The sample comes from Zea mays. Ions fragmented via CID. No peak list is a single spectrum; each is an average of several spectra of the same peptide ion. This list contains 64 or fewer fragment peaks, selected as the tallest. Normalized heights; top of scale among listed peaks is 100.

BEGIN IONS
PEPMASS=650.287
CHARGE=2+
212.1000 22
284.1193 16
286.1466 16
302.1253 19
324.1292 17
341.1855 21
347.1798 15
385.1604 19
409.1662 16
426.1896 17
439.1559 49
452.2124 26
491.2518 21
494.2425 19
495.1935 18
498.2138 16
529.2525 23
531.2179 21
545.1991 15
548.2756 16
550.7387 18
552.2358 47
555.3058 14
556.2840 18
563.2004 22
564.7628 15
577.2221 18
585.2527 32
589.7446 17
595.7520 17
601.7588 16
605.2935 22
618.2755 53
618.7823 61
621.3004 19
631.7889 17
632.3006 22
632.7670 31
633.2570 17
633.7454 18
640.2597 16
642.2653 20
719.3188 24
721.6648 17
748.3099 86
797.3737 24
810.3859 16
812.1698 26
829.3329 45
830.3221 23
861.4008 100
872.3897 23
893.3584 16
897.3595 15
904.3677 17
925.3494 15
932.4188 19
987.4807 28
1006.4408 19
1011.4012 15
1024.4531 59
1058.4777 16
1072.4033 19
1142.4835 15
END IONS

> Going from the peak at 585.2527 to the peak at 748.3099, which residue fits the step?
The gap is 163.0572, which matches tyrosine (Y), residue mass 163.0633.

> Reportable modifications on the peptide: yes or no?
Yes - oxidation on M1.

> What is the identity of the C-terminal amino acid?
Residue: lysine (K).

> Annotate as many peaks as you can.
| m/z | ion |
|---|---|
| 341.19 | y_3 |
| 585.25 | y_5 |
| 748.31 | y_6 |
| 861.40 | y_7 |
| 1024.45 | y_8 |
| 439.16 | b_3 |
| 552.24 | b_4 |
| 830.32 | b_6 |
| 577.22 | b_9 2+ |
| 452.21 | y_4-H2O |
| 1006.44 | y_8-H2O |
| 212.10 | b_2-CH4SO |
| 618.28 | p-CH4SO 2+ |
| 324.13 | internal EHG |
| 618.78 | p-CH4SO 2+ isotope |

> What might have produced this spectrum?
M(ox)QYLYDEHGK
Probability correct: 99%

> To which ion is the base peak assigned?
The ion y_7 accounts for m/z 861.4008: the last 7 residues (LYDEHGK), charge 1+.

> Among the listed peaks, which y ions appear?
y3, y5, y6, y7 and y8.